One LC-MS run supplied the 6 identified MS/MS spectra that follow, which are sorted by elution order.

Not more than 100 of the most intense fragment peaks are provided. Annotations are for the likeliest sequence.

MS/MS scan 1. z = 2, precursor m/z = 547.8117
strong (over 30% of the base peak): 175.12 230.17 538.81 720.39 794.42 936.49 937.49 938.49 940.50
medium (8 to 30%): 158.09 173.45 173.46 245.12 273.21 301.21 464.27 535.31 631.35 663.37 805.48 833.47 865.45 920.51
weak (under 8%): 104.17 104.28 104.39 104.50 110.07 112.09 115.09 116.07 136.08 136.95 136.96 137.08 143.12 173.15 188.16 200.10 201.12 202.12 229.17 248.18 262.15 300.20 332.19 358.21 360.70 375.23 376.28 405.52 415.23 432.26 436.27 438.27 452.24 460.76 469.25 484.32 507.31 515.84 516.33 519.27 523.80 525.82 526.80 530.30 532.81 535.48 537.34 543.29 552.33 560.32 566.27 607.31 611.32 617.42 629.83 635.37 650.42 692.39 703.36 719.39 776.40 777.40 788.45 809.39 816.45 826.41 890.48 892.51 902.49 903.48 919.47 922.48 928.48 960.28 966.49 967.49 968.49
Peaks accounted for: y1 at 175.12 | y2 at 262.15 | y3 at 375.23 | y4 at 432.26 | y5 at 560.32 | y6 at 631.35 | y7 at 794.42 | b1 at 301.21 | b2 at 464.27 | b3 at 535.31 | b4 at 663.37 | b5 at 720.39 | b6 at 833.47 | b7 at 920.51 | y1-NH3 at 158.09 | y2-NH3 at 245.12 | y3-NH3 at 358.21 | y4-NH3 at 415.23 | y5-NH3 at 543.29 | y7-H2O at 776.40 | b5-NH3 at 703.36 | b6-NH3 at 816.45 | b7-H2O at 902.49 | b7-NH3 at 903.48 | a1 at 273.21 | a2 at 436.27 | a3 at 507.31 | a4 at 635.37 | a5 at 692.39 | a6 at 805.48 | a7 at 892.51 | parent-H2O^2 at 538.81 | AQ internal at 200.10 | IS internal at 201.12 | imm R-NH3 at 112.09 | imm Y at 136.08 | whole tag at 230.17
Ranking:
  [TMT6plex]-AYAQGISR (very high, 99%)
Theoretical neutral mass: 1093.6083 Da
Precursor error: +0.5 ppm
Explained intensity: 50%

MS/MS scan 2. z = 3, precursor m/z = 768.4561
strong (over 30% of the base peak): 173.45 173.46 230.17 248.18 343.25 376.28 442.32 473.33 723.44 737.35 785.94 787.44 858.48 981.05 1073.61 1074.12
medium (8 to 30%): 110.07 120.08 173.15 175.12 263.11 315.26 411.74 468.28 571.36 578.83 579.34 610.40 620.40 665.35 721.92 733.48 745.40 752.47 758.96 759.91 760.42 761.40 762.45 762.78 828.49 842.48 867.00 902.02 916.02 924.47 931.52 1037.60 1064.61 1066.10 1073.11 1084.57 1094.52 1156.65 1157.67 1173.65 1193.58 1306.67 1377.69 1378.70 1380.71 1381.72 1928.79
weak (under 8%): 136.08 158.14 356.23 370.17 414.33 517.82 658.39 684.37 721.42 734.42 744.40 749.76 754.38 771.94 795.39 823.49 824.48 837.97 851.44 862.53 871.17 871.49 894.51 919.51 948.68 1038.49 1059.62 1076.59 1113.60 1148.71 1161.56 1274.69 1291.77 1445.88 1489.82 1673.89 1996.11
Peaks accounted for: y1 at 376.28 | y2 at 473.33 | y3 at 620.40 | y4 at 733.48 | y5 at 862.53 | y6^2 at 610.40 | y8 at 1445.88 | y8^2 at 723.44 | y9^2 at 758.96 | y10^2 at 823.49 | y11^2 at 867.00 | y12^2 at 931.52 | y13^2 at 981.05 | b1 at 343.25 | b2 at 442.32 | b3 at 571.36 | b4 at 658.39 | b5 at 787.44 | b6 at 858.48 | b8 at 1084.57 | b9^2 at 721.42 | b10^2 at 785.94 | b11^2 at 842.48 | b12^2 at 916.02 | a1 at 315.26 | a2 at 414.33 | parent-H2O^3 at 762.45 | parent-NH3^3 at 762.78 | imm F at 120.08 | whole tag at 230.17 | b9^2 isotope at 721.92
Ranking:
  [TMT6plex]-LVESEAPEK[TMT6plex]EIFPK[TMT6plex] (very high, 99%)
Theoretical neutral mass: 2302.3393 Da
Precursor error: +3.1 ppm
Explained intensity: 45%
Likely interfering peptide: [TMT6plex]-IVGGWEC[Carbamidomethyl]EK[TMT6plex] [z=2] - y3 at 665.35 | b6 at 871.49 | y7 at 1094.52 | y8 at 1193.58

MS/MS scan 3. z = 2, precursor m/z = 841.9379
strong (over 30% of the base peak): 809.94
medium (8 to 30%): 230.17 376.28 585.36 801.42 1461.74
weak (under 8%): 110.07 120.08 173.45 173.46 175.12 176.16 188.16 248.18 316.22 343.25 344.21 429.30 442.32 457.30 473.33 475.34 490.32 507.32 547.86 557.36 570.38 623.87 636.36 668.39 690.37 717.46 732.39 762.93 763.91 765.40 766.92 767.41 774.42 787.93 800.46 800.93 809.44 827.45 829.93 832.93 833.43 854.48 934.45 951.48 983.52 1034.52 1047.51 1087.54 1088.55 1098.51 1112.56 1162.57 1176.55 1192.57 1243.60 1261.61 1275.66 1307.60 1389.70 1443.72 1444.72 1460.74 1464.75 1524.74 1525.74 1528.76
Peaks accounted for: y1 at 376.28 | y2 at 507.32 | y3 at 636.36 | y4 at 765.40 | y5 at 951.48 | y6 at 1098.51 | b1 at 344.21 | b2 at 457.30 | b3 at 585.36 | b4 at 732.39 | b6 at 1047.51 | b7 at 1176.55 | b8 at 1307.60 | y5-NH3 at 934.45 | y6-CH4SO at 1034.52 | y7-CH4SO at 1162.57 | y8-CH4SO at 1275.66 | b4-CH4SO at 668.39 | b5-CH4SO at 854.48 | b6-CH4SO at 983.52 | b7-CH4SO at 1112.56 | b8-CH4SO at 1243.60 | a1 at 316.22 | a2 at 429.30 | a3 at 557.36 | parent-CH4SO^2 at 809.94 | parent-H2O^2 at 832.93 | parent-NH3^2 at 833.43 | whole tag at 230.17
Ranking:
  [TMT6plex]-NLQM[Oxidation]WEEMK[TMT6plex] (very high, 99%)
Theoretical neutral mass: 1681.8573 Da
Precursor error: +2.3 ppm
Explained intensity: 66%

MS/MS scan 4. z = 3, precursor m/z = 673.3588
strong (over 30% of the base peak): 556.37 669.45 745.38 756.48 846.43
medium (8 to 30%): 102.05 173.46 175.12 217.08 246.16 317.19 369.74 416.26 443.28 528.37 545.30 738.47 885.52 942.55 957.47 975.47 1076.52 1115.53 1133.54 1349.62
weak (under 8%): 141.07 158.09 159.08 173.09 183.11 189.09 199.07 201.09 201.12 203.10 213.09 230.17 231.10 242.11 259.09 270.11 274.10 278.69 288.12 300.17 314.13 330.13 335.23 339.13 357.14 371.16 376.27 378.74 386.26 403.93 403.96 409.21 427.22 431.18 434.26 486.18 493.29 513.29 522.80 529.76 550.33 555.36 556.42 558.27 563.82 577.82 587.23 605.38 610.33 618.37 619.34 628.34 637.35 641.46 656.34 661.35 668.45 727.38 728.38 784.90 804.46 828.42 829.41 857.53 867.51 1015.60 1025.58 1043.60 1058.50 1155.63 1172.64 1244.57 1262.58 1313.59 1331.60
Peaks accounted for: y1 at 175.12 | y2 at 246.16 | y3 at 317.19 | y4 at 416.26 | y5 at 545.30 | y7 at 745.38 | y8 at 846.43 | y9 at 975.47 | y10 at 1076.52 | y11 at 1133.54 | y12 at 1262.58 | y13 at 1349.62 | b2 at 386.26 | b3 at 443.28 | b4 at 556.37 | b5 at 669.45 | b6 at 756.48 | b7 at 885.52 | b8 at 942.55 | b9 at 1043.60 | b10 at 1172.64 | y1-NH3 at 158.09 | y3-NH3 at 300.17 | y6-H2O at 656.34 | y8-H2O at 828.42 | y8-NH3 at 829.41 | y9-H2O at 957.47 | y10-H2O at 1058.50 | y10-H2O^2 at 529.76 | y11-H2O at 1115.53 | y11-H2O^2 at 558.27 | y12-H2O at 1244.57 | y13-H2O at 1331.60 | b6-H2O at 738.47 | b7-H2O at 867.51 | b9-H2O at 1025.58 | a4 at 528.37 | a5 at 641.46 | a7 at 857.53 | a9 at 1015.60 | GT-H2O internal at 141.07 | GT internal at 159.08 | TA internal at 173.09 | IS-H2O internal at 183.11 | SE-CO internal at 189.09 | SE-H2O internal at 199.07 | AE internal at 201.09 | IS internal at 201.12 | TE-CO internal at 203.10 | TE-H2O internal at 213.09 | SE internal at 217.08 | TE internal at 231.10 | EE internal at 259.09 | EGT-H2O internal at 270.11 | SEG internal at 274.10 | EGT internal at 288.12 | AEE internal at 330.13 | ETAE internal at 431.18 | imm E at 102.05 | whole tag at 230.17
Ranking:
  [TMT6plex]-GVGIISEGTETAEEVAAR (very high, 99%)
Theoretical neutral mass: 2017.0531 Da
Precursor error: +0.8 ppm
Explained intensity: 84%

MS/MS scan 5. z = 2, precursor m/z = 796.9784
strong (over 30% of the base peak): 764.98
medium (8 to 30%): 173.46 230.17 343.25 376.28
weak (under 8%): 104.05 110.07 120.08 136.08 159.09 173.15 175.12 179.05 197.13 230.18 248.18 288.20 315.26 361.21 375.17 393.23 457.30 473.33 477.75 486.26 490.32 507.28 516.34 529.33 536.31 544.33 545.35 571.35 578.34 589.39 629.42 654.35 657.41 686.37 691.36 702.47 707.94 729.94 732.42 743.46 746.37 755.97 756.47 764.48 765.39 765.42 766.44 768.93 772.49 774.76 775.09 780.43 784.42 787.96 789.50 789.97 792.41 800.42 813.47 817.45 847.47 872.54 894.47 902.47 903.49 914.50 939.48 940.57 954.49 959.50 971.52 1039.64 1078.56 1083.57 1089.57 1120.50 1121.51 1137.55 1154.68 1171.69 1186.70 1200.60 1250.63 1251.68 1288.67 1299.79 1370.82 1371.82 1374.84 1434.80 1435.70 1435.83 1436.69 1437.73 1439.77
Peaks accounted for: y1 at 376.28 | y2 at 490.32 | y3 at 589.39 | y4 at 702.47 | y5 at 789.50 | b1 at 343.25 | b2 at 457.30 | b3 at 544.33 | b4 at 657.41 | y6-CH4SO at 872.54 | y9-CH4SO at 1186.70 | b7-CH4SO at 940.57 | b8-CH4SO at 1039.64 | a1 at 315.26 | a3 at 516.34 | a4 at 629.42 | parent-CH4SO^2 at 764.98 | imm M at 104.05 | whole tag at 230.17
Ranking:
  [TMT6plex]-LNSLM[Oxidation]SLVNK[TMT6plex] (high, 90%)
Theoretical neutral mass: 1591.9373 Da
Precursor error: +3.1 ppm
Explained intensity: 45%

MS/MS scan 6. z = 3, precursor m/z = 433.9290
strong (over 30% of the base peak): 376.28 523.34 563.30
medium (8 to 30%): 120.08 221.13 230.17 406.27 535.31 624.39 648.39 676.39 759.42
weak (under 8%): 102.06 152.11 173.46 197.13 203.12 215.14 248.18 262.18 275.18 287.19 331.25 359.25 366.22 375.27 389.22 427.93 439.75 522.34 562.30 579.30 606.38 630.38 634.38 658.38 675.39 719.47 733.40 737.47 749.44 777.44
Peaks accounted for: y1 at 376.28 | y2 at 523.34 | y2^2 at 262.18 | y3 at 624.39 | y4 at 737.47 | b1 at 287.19 | b3 at 563.30 | b4 at 676.39 | b5 at 777.44 | y1-NH3 at 359.25 | y3-H2O at 606.38 | y4-H2O at 719.47 | b4-H2O at 658.38 | b5-H2O at 759.42 | a2 at 406.27 | a3 at 535.31 | a4 at 648.39 | a5 at 749.44 | parent-H2O^3 at 427.93 | LT-H2O internal at 197.13 | LT internal at 215.14 | imm E at 102.06 | imm F at 120.08 | whole tag at 230.17
Ranking:
  [TMT6plex]-GFELTFK[TMT6plex] (very high, 99%)
Theoretical neutral mass: 1298.7640 Da
Precursor error: +0.9 ppm
Explained intensity: 90%

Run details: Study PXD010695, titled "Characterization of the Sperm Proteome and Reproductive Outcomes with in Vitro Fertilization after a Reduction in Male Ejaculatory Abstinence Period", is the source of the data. Organism: Homo sapiens. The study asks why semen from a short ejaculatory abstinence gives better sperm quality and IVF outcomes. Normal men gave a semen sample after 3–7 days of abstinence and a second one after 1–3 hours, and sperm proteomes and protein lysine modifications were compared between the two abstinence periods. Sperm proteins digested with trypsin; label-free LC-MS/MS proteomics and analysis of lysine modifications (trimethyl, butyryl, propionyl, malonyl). Enzyme: trypsin. MS instrument: Orbitrap Fusion | fragmentation: HCD.